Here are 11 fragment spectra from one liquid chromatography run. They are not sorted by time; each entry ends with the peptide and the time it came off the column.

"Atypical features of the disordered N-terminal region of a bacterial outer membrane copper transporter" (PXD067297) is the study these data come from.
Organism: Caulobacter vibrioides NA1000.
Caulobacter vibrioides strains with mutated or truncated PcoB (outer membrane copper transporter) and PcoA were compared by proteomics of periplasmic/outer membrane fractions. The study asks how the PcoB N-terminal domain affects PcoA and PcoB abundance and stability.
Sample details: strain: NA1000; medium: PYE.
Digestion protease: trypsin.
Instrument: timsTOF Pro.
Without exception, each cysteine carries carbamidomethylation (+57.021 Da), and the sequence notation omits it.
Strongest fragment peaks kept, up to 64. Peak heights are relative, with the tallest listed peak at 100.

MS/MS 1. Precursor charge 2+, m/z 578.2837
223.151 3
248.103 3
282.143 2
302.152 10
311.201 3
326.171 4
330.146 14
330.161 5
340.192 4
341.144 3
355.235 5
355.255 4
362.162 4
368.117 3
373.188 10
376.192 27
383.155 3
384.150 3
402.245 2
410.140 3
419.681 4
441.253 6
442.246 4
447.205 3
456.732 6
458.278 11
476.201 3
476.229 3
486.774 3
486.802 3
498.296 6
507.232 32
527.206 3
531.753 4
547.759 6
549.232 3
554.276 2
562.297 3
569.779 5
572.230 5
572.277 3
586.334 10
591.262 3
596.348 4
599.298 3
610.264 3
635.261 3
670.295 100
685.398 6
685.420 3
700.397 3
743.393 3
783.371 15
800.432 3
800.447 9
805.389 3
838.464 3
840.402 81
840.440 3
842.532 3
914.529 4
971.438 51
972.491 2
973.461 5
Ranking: {"ALMGLYMSGGR": "almost certain, 99%"}
Peak annotations:
internal-LMG	302.152
b4	373.188
y4	376.192
y5	507.232
y6	670.295
y7	783.371
y8	840.402
y9	971.438
tR = 36.1 min

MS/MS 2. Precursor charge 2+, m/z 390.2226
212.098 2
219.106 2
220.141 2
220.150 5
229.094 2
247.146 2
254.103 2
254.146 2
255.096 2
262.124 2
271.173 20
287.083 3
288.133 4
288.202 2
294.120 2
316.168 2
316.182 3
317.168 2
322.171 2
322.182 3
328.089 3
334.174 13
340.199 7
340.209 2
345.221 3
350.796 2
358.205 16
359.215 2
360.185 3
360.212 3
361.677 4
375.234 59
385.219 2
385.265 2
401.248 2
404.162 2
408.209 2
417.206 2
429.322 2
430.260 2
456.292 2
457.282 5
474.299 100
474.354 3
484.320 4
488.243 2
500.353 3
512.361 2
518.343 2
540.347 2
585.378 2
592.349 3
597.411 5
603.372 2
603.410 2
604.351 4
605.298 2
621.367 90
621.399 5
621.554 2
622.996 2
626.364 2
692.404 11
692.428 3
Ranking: {"SAFVSLR": "almost certain, 99%"}
Peak annotations:
y2-NH3	271.173
b3-H2O	288.133
y2	288.202
internal-FVS	334.174
y3-NH3	358.205
y3	375.234
y4-H2O	456.292
y4	474.299
y5	621.367
y6	692.404
tR = 27.3 min

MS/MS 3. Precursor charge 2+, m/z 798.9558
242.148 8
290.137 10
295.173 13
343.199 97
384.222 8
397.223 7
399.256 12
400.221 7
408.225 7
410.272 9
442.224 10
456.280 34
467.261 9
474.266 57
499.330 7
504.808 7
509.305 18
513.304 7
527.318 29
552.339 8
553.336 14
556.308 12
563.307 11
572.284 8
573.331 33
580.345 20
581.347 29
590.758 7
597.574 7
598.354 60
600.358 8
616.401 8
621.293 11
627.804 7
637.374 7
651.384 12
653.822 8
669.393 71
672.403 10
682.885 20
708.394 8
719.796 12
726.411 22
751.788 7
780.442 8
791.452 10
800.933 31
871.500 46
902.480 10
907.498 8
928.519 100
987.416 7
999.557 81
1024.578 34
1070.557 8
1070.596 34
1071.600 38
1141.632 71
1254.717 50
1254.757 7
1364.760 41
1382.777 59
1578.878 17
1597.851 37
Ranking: {"TLQLAAAGAQVVALDR": "almost certain, 99%"}
Peak annotations:
internal-LQ	242.148
b3	343.199
internal-QLAA	384.222
b4	456.280
y4	474.266
b5-H2O	509.305
b5	527.318
y5-NH3	556.308
y5	573.331
b6-H2O	580.345
b6	598.354
b7-H2O	651.384
b7	669.393
y6	672.403
y14-H2O^2+	682.885
b8	726.411
y8	871.500
b10-H2O	907.498
y9	928.519
y10	999.557
b11	1024.578
y11	1070.596
y11 iso1	1071.600
y12	1141.632
y13	1254.717
y14-H2O	1364.760
y14	1382.777
tR = 42.8 min

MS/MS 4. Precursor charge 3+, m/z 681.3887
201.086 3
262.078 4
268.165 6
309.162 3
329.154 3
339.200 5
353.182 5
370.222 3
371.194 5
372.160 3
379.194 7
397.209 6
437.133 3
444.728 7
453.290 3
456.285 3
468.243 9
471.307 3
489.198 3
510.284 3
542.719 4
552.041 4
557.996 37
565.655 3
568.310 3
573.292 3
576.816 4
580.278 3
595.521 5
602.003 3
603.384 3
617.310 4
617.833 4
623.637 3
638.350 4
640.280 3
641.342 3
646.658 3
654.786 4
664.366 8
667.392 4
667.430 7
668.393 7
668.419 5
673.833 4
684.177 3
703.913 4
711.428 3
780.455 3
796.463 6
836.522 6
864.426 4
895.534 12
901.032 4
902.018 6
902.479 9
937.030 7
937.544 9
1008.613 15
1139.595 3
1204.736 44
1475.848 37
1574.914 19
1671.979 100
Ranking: {"AVAEPVAAEPVLVEPVKAPR": "almost certain, 99%"}
Peak annotations:
internal-AE	201.086
internal-PVA	268.165
internal-PVAA	339.200
b4-H2O	353.182
b4	371.194
internal-VAEP	397.209
y4-H2O	453.290
b5	468.243
y4	471.307
b7	638.350
y12^2+	667.392
y6	667.430
y7	796.463
y8	895.534
y9	1008.613
y11	1204.736
y14	1475.848
y15	1574.914
y16	1671.979
tR = 36.0 min

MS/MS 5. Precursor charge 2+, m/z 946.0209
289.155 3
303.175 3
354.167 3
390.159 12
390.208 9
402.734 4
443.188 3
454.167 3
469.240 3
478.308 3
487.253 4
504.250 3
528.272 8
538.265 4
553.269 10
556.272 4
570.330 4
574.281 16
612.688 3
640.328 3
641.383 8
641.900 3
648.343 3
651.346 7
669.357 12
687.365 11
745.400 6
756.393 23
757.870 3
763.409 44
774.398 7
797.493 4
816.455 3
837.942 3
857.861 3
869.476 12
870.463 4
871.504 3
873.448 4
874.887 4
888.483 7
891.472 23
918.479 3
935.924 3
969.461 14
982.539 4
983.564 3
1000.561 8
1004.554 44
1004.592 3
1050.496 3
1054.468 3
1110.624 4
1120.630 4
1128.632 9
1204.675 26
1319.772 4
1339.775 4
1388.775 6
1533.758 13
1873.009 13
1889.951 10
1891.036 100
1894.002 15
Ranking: {"LSGSSAALSIIQPLYTGGR": "almost certain, 99%"}
Peak annotations:
y4	390.208
y5	553.269
b7-H2O	556.272
b7	574.281
y6-H2O	648.343
b8-H2O	669.357
b8	687.365
y7-H2O	745.400
b9-H2O	756.393
y7	763.409
b9	774.398
b10-H2O	869.476
y8-H2O	873.448
y8	891.472
b11-H2O	982.539
b11	1000.561
y9	1004.554
b12-H2O	1110.624
b12	1128.632
y11	1204.675
y13	1388.775
tR = 51.1 min

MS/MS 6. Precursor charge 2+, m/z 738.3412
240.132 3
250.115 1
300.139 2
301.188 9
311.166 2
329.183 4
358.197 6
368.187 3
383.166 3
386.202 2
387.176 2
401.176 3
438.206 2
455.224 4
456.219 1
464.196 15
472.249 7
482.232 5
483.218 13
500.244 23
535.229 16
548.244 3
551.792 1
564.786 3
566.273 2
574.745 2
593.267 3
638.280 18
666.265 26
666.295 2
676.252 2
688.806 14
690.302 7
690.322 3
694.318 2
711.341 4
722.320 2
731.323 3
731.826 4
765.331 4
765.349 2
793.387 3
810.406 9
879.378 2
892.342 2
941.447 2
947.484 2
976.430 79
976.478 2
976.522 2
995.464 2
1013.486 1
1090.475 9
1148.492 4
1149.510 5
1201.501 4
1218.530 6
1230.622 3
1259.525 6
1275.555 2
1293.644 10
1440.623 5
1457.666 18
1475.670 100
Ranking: {"VTGAGNPNVMACER": "almost certain, 99%"}
Peak annotations:
b3-H2O	240.132
a4	301.188
b4-H2O	311.166
b4	329.183
b5-H2O	368.187
internal-GNPN	383.166
b5	386.202
y3	464.196
a6	472.249
b6-H2O	482.232
b6-NH3	483.218
b6	500.244
y4	535.229
y12^2+	638.280
y5	666.265
y13^2+	688.806
b8-NH3	694.318
b8	711.341
y6	765.331
b9-NH3	793.387
b9	810.406
y7	879.378
b10	941.447
y8	976.430
b11-NH3	995.464
y9	1090.475
y11-NH3	1201.501
y11	1218.530
y12	1275.555
precursor	1475.670
tR = 20.6 min

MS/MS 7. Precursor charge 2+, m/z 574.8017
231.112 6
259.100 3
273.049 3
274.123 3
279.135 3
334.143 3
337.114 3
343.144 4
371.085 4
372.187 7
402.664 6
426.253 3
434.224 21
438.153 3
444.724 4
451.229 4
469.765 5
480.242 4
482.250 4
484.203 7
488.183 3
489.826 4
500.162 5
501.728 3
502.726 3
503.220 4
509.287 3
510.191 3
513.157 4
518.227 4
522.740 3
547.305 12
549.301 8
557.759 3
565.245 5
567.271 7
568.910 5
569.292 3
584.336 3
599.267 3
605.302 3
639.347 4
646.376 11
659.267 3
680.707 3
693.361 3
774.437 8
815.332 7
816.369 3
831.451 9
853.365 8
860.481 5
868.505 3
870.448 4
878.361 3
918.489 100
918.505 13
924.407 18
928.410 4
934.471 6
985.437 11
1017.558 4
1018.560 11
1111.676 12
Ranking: {"MVSGQVLTADK": "almost certain, 99%"}
Peak annotations:
b2	231.112
internal-VSGQ	372.187
y4	434.224
y9-NH3^2+	451.229
b5	503.220
y10^2+	509.287
y5	547.305
y6	646.376
y7	774.437
y8	831.451
b9-NH3	870.448
y9	918.489
y10	1017.558
tR = 23.4 min

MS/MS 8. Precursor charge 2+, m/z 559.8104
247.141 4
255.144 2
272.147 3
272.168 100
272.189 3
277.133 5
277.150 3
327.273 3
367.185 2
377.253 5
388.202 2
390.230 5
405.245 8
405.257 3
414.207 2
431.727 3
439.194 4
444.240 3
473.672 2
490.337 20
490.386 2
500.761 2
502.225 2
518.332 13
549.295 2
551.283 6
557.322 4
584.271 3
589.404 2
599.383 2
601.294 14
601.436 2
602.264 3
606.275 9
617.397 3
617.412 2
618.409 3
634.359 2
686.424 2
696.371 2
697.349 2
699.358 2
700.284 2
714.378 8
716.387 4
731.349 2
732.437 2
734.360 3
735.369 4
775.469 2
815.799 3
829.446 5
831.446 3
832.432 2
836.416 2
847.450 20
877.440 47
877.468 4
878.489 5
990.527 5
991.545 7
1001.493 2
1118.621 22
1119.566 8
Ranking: {"KIYIVDDPR": "almost certain, 99%"}
Peak annotations:
y2-NH3	255.144
y2	272.168
a3	377.253
b3	405.245
a4	490.337
y4	502.225
b4	518.332
y5-NH3	584.271
a5	589.404
b5-H2O	599.383
y5	601.294
b5	617.397
y6-H2O	696.371
y6-NH3	697.349
y6	714.378
b6	732.437
b7-H2O	829.446
b7	847.450
y7	877.440
y8	990.527
precursor	1118.621
tR = 23.6 min

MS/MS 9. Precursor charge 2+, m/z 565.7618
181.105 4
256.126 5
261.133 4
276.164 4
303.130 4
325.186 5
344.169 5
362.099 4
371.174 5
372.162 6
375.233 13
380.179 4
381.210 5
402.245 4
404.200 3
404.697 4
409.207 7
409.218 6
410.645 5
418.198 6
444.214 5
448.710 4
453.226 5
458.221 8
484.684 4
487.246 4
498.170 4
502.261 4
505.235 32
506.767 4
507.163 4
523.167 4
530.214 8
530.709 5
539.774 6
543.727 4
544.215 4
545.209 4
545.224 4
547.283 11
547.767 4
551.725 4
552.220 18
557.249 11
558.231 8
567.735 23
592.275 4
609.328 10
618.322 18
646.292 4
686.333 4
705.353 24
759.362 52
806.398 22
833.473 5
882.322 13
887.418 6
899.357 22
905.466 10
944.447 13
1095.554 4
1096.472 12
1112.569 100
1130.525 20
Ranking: {"WGQPDAEATR": "almost certain, 99%"}
Peak annotations:
y2	276.164
a3	344.169
y7-H2O^2+	371.174
b3	372.162
y7^2+	380.179
y8^2+	444.214
y5	547.283
precursor-NH3^2+	557.249
y7	759.362
y8	887.418
y9	944.447
precursor	1130.525
tR = 19.0 min

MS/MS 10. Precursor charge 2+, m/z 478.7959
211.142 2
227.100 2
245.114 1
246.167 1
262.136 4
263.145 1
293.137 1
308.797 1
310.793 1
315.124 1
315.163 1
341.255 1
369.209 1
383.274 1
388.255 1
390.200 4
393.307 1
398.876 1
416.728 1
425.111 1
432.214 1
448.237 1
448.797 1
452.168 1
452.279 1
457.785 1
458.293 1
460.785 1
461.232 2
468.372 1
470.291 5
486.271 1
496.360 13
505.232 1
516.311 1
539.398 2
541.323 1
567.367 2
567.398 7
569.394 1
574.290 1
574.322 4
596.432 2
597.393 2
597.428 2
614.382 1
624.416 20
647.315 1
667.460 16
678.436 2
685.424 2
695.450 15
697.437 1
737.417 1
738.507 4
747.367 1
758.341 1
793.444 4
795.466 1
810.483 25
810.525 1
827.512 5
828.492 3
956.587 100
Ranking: {"RLLLAGADK": "almost certain, 99%"}
Peak annotations:
y2-NH3	245.114
y2	262.136
y3-H2O	315.163
b3	383.274
y4	390.200
y5	461.232
precursor-NH3^2+	470.291
b4	496.360
a5	539.398
b5	567.398
y6	574.322
b6	624.416
a7	667.460
b7-NH3	678.436
b7	695.450
b8-NH3	793.444
b8	810.483
precursor	956.587
tR = 23.1 min

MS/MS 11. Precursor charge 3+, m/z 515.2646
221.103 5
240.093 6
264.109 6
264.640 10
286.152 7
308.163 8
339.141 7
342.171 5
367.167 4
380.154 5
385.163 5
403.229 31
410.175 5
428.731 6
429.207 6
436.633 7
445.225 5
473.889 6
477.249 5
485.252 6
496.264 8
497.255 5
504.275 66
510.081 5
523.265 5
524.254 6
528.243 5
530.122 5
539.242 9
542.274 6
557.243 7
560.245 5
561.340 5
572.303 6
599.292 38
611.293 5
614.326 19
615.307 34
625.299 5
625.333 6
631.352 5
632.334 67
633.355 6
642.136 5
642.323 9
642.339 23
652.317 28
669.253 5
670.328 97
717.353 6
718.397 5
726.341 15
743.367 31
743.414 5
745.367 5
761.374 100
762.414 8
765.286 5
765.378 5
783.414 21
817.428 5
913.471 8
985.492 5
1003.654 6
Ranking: {"GHSIFGAIEQTVER": "almost certain, 99%"}
Peak annotations:
b3-H2O	264.109
y2-H2O	286.152
y3	403.229
y7-H2O^2+	428.731
internal-HSIF	485.252
y4	504.275
b5-H2O	524.254
b5	542.274
b6	599.292
y5-H2O	614.326
y5-NH3	615.307
y5	632.334
b7-H2O	652.317
b7	670.328
y6-H2O	743.367
y6	761.374
b8	783.414
y9-NH3	985.492
tR = 41.0 min